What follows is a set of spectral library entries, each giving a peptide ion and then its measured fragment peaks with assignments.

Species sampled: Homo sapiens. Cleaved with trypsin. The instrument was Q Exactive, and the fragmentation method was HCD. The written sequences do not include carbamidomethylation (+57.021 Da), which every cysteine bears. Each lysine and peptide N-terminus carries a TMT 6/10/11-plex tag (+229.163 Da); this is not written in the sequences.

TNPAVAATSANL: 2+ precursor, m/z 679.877
143.081 = 33
159.076 = 43
161.092 = 19
166.086 = 20
171.076 = 97
173.092 = 15
175.119 = 17
176.159 = 20
183.113 = 16
186.087 = 68
187.108 = 53
189.087 = 37
198.124 = 34
200.140 = 47
212.092 = 86
224.103 = 46
226.119 = 184 [AAT-H2O internal]
229.118 = 139 [y2-NH3]
230.170 = 249 [tag ion]
242.113 = 71
244.129 = 31 [AAT internal]
246.145 = 82 [y2]
248.180 = 128
254.149 = 42
257.663 = 48
271.660 = 230
272.173 = 29
274.103 = 63
289.161 = 40
293.181 = 34
295.140 = 61
306.677 = 16
307.179 = 590
312.694 = 17
313.150 = 42
326.692 = 19
331.218 = 95 [b1]
337.151 = 15
339.202 = 64 [PAVA internal]
344.250 = 61
356.212 = 16
356.713 = 772
359.213 = 39
369.244 = 17
375.150 = 45
376.276 = 244
385.236 = 66
386.271 = 52
390.721 = 15
392.231 = 345
427.251 = 19 [b2-H2O]
427.749 = 67
430.286 = 16
436.259 = 42
445.260 = 479 [b2]
472.295 = 33
477.777 = 190
489.359 = 219
491.774 = 298
503.779 = 34
512.785 = 16
527.311 = 99
531.355 = 14
541.310 = 72
585.352 = 140 [a4]
591.831 = 63
602.443 = 165
605.830 = 129
612.350 = 39
613.351 = 999 [b4]
652.376 = 42
654.358 = 16
684.425 = 179 [a5]
699.427 = 20
709.381 = 15
711.416 = 16
712.419 = 667 [b5]
712.475 = 19
713.478 = 33
718.387 = 38
730.500 = 40
755.463 = 29 [a6]
780.437 = 14
782.454 = 18
783.455 = 522 [b6]
827.555 = 147
837.457 = 36
854.491 = 284 [b7]
911.517 = 17
937.526 = 42 [b8-H2O]
941.035 = 15
954.549 = 55
955.543 = 113 [b8]
965.514 = 32
982.540 = 78
1024.563 = 63 [b9-H2O]
1042.572 = 15 [b9]
1053.619 = 60
1182.660 = 83
1210.653 = 50
Match confidence: confident, 99%